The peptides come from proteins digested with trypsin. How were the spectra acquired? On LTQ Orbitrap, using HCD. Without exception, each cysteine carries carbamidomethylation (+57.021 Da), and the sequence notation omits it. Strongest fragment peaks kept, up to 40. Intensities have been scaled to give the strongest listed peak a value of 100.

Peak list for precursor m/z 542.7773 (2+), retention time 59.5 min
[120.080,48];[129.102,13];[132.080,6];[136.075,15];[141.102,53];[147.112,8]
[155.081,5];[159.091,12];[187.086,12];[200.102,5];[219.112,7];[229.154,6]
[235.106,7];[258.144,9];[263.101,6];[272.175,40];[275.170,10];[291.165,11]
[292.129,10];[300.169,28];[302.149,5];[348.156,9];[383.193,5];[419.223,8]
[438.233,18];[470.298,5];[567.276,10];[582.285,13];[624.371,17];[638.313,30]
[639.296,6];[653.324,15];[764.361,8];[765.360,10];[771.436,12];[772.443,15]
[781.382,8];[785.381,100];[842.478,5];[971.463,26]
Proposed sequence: IWFAEYQK, 99%
Modified residues: none
Calculated mass: 1083.5389 Da
Mass error: +1.0 ppm
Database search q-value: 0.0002
Precursor neutral mass: 1083.540 Da
What each peak is:
y(1) 147.112
y(2) 275.170
y(3) 438.233
y(4) 567.276
y(5) 638.313
y(6) 785.381
y(7) 971.463
b(2) 300.169
y(1)-H2O 129.102
y(2)-NH3 258.144
a(2) 272.175
internal-FA 219.112
internal-YQ 292.129
internal-FAE 348.156
imm F 120.080
imm Y 136.075
imm W 159.091